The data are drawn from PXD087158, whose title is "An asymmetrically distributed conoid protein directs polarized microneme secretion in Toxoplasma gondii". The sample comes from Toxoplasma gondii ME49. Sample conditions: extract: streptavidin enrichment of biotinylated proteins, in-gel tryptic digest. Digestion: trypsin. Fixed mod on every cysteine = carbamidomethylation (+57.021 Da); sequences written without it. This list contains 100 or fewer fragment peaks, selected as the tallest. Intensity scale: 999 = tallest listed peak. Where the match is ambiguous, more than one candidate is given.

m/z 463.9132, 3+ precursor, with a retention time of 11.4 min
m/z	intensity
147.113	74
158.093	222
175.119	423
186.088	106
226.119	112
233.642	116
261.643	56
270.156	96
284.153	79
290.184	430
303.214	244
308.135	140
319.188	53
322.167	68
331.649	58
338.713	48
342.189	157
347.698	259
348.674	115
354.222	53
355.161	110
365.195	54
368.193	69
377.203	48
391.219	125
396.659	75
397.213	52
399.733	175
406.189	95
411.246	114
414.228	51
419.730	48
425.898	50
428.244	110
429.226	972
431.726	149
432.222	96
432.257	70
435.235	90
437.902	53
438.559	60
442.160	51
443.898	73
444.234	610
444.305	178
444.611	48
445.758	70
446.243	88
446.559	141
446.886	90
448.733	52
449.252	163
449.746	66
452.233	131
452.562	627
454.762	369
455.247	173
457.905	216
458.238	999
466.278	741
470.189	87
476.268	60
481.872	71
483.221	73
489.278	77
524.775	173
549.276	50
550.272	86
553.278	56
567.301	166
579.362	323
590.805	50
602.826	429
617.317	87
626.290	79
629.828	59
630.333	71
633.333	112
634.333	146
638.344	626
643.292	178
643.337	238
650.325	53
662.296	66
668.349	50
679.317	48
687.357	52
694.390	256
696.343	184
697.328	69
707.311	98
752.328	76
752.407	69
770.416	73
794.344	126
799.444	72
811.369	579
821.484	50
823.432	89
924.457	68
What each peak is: 158.09 [a2] | 175.12 [y1] | 186.09 [b2] | 226.12 [int PQ] | 233.64 [y3++] | 284.15 [b5++] | 290.18 [y4++] | 303.21 [y2] | 342.19 [b3] | 347.70 [y5++] | 348.67 [b6++] | 355.16 [int PQE] | 406.19 [b7++] | 425.90 [y10+++] | 449.25 [y3-NH3] | 457.91 [precursor-H2O+++] | 458.24 [precursor-NH3+++] | 466.28 [y3] | 470.19 [int PQED] | 524.78 [y8++] | 550.27 [b5-NH3] | 567.30 [b5] | 579.36 [y4] | 602.83 [y9++] | 629.83 [y10-NH3++] | 630.33 [y10-NH3++ 13C] | 638.34 [y10++] | 668.35 [a6] | 679.32 [b6-NH3] | 694.39 [y5] | 696.34 [b6] | 794.34 [b7-NH3] | 811.37 [b7] | 823.43 [y6] | 924.46 [b8]
Plausible peptides: {"NARPQEDIYKR": "99%"}
Modifications: none
Calculated monoisotopic mass: 1388.7161 Da
Share of listed intensity explained: 51%
Cleavages seen: 9 of 10
Protein's organism: Toxoplasma gondii